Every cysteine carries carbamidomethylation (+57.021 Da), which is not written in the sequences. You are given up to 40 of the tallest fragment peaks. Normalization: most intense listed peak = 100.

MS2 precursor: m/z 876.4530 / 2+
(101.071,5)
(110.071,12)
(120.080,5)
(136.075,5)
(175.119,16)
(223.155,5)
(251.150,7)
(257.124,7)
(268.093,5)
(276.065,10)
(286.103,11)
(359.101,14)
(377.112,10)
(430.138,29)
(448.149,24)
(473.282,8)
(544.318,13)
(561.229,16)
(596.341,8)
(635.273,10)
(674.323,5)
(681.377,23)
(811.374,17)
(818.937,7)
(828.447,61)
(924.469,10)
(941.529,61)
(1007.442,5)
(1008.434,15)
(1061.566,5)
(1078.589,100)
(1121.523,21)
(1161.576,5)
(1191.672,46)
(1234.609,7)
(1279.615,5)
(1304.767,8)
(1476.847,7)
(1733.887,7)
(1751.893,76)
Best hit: DCTALLHLFHAAVQR (prob. 99%)
Formula: C77H122N24O21S | Error: -1.3 ppm | Matched intensity: 86% | Bonds covered: 12 of 14 | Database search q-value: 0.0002 | Observed mass: 1750.891 Da
Fragment ions:
(101.071,5) "Imm-Q"
(110.071,12) "Imm-H"
(120.080,5) "Imm-F"
(136.075,5) "none"
(175.119,16) "y1"
(223.155,5) "int(LH-28)"
(251.150,7) "int(LH)"
(257.124,7) "none"
(268.093,5) "none"
(276.065,10) "b2"
(286.103,11) "none"
(359.101,14) "b3-18"
(377.112,10) "b3"
(430.138,29) "b4-18"
(448.149,24) "b4"
(473.282,8) "y4"
(544.318,13) "y5"
(561.229,16) "b5"
(596.341,8) "y10^2"
(635.273,10) "none"
(674.323,5) "b6"
(681.377,23) "y6"
(811.374,17) "b7"
(818.937,7) "y14^2"
(828.447,61) "y7"
(924.469,10) "b8"
(941.529,61) "y8"
(1007.442,5) "none"
(1008.434,15) "none"
(1061.566,5) "y9-17"
(1078.589,100) "y9"
(1121.523,21) "none"
(1161.576,5) "none"
(1191.672,46) "y10"
(1234.609,7) "none"
(1279.615,5) "b11"
(1304.767,8) "y11"
(1476.847,7) "y13"
(1733.887,7) "none"
(1751.893,76) "parent"

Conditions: Proteolysis was carried out with trypsin. Acquisition was done on Orbitrap Fusion Lumos.